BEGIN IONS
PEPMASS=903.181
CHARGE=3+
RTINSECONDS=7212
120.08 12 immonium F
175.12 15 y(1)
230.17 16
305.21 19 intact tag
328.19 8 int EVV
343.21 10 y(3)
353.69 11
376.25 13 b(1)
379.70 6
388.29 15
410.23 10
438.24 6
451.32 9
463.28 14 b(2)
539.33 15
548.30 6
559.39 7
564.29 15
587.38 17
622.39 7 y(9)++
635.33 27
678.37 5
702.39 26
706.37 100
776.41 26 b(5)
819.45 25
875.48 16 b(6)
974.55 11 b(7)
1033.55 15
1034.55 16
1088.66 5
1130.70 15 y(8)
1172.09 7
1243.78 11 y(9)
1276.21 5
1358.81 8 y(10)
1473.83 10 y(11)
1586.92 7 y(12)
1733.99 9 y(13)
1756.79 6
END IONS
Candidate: (+304.21)-ASPSEVVFLDDIGANLK(+304.21)PAR - 99%
PTMs: a TMTpro tag on the N-terminus and a TMTpro tag on K17 | Chemical formula: C109[13C]14H201N27[15N]4O36 | Theoretical neutral mass: 2706.5202 Da | Matched intensity: 36% | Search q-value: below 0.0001 | Protein's organism: Homo sapiens | Precursor neutral mass: 2706.521 Da

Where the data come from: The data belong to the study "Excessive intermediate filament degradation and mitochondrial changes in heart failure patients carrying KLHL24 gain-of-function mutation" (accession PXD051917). Origin (species): Homo sapiens. The protein sample was treated with trypsin for digestion. Fragmentation: HCD; instrument: Orbitrap Exploris 480.